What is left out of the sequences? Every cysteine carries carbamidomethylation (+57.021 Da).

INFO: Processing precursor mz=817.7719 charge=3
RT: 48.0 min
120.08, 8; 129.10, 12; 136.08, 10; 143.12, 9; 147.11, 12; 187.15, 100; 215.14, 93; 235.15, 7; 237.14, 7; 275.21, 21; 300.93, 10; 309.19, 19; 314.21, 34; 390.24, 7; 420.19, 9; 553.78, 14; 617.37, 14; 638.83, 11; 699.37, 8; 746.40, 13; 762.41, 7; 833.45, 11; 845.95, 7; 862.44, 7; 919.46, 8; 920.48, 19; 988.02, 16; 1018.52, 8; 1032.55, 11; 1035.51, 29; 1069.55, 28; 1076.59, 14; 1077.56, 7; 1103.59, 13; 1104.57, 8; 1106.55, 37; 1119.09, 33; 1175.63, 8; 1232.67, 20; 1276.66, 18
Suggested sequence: TIVYGLDKDAVGIADSTDNIDKK, probability 0.99
Molecular formula: C106H175N27O39
Calculated mass: 2450.2540 Da
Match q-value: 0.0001
Protein match: BMP family ABC transporter substrate-binding protein (nupN, A0A1D2KQK5)
Protein positions: 309-331
Observed mass: 2450.294 Da
Order not shown by the fragments: T1-I2, G5-D7, K8-A10, T17-D18, N19-I20
Fragment annotation: y1 = 147.11 | y2 = 275.21 | y3 = 390.24 | y5 = 617.37 | y5²⁺ = 309.19 | y7 = 833.45 | y8 = 920.48 | y9 = 1035.51 | y10 = 1106.55 | y10²⁺ = 553.78 | y12 = 1276.66 | y12²⁺ = 638.83 | y19²⁺ = 988.02 | y20²⁺ = 1069.55 | y21²⁺ = 1119.09 | b2 = 215.14 | b3 = 314.21 | b7 = 762.41 | b10 = 1076.59 | b12 = 1232.67 | y1-H2O = 129.10 | a2 = 187.15 | imm(Y) = 136.08

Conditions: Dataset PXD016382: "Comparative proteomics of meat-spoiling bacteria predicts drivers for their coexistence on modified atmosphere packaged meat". Conditions of this sample: material: bacterial cells; medium: meat simulation medium; time: exponential growth phase. The protease used was trypsin. Which instrument and fragmentation? Q Exactive HF-X and HCD.